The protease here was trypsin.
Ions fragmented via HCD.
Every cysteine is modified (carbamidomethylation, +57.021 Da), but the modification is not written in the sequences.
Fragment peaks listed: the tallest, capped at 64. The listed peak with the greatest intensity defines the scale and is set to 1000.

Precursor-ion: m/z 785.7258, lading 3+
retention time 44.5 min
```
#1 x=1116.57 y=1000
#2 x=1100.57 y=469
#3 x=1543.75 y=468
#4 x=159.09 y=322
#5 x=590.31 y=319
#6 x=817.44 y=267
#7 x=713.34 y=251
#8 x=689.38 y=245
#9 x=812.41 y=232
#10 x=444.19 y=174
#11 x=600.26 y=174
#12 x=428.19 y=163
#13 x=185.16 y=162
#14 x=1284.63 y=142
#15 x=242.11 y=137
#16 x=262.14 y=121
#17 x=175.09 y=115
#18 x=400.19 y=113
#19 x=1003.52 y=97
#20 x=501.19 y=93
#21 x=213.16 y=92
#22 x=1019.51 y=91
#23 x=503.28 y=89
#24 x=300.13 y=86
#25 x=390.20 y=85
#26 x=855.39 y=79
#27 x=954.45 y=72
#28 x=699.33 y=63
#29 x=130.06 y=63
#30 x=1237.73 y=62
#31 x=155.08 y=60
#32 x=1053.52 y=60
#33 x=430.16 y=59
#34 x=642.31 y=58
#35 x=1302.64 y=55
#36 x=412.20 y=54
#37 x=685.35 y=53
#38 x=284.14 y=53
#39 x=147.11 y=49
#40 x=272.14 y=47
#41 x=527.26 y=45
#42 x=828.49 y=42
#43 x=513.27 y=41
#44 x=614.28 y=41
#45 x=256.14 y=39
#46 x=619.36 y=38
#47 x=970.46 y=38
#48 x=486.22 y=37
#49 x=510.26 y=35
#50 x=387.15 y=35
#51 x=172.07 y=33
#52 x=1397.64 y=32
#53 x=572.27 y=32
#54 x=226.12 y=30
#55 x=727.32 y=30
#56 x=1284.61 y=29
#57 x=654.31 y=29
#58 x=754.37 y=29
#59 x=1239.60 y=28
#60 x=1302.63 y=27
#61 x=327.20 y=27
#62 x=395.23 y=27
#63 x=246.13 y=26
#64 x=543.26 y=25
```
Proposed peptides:
  IVNGEEAVPGSWPW[Oxidation]QVSLQDK	0.75
  IVNGEEAVPGSWP[Oxidation]WQVSLQDK	0.10
Too few site-determining ions to place the modification firmly.
Observed mass: 2354.156 Da
Annotation for the first candidate: 147.11 -> y1; 155.08 -> int(PG); 159.09 -> W immonium; 172.07 -> int(NG); 185.16 -> a2; 213.16 -> b2; 242.11 -> int(PGS); 256.14 -> int(WP-28); 262.14 -> y2; 272.14 -> int(PW[Oxidation]-28); 284.14 -> int(WP); 300.13 -> int(PW[Oxidation]); 327.20 -> b3; 387.15 -> int(GEEA); 390.20 -> y3; 428.19 -> int(PW[Oxidation]Q); 430.16 -> int(NGEE); 503.28 -> y4; 510.26 -> y8^2+; 513.27 -> b5; 527.26 -> int(PW[Oxidation]QV); 590.31 -> y5; 642.31 -> b6; 685.35 -> a7; 689.38 -> y6; 713.34 -> b7; 812.41 -> b8; 817.44 -> y7; 1019.51 -> y8; 1053.52 -> b11; 1116.57 -> y9; 1239.60 -> b12; 1284.63 -> y10-18; 1302.64 -> y10; 1543.75 -> y13